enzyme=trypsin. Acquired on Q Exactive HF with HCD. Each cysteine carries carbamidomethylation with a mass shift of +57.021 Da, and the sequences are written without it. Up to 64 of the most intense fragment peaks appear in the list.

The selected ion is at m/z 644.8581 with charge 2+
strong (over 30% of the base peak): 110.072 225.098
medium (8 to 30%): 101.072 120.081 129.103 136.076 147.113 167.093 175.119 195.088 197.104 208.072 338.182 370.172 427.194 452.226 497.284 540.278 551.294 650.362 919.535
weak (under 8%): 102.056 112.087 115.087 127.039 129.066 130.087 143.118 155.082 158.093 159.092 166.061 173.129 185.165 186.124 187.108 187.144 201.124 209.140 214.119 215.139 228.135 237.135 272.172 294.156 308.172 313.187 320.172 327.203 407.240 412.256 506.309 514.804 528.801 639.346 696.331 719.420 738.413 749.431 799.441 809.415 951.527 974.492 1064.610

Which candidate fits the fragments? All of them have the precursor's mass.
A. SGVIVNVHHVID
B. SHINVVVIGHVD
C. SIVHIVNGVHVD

Chosen: B (SHINVVVIGHVD).

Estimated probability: 0.99
Assigned peaks:
imm. H	110.072
internal GH-CO	167.093
internal NV-CO	186.124
internal GH	195.088
a2	197.104
internal HV-CO	209.140
internal NV	214.119
b2	225.098
internal IN	228.135
internal HV	237.135
internal GHV	294.156
internal IGH	308.172
internal NVV	313.187
internal INV	327.203
b3	338.182
y3	370.172
internal VIGH	407.240
internal NVVV	412.256
y4	427.194
b4	452.226
b10(2+)	528.801
y5	540.278
b5	551.294
y6	639.346
b6	650.362
y7	738.413
b7	749.431
b9	919.535
y9	951.527
y10	1064.610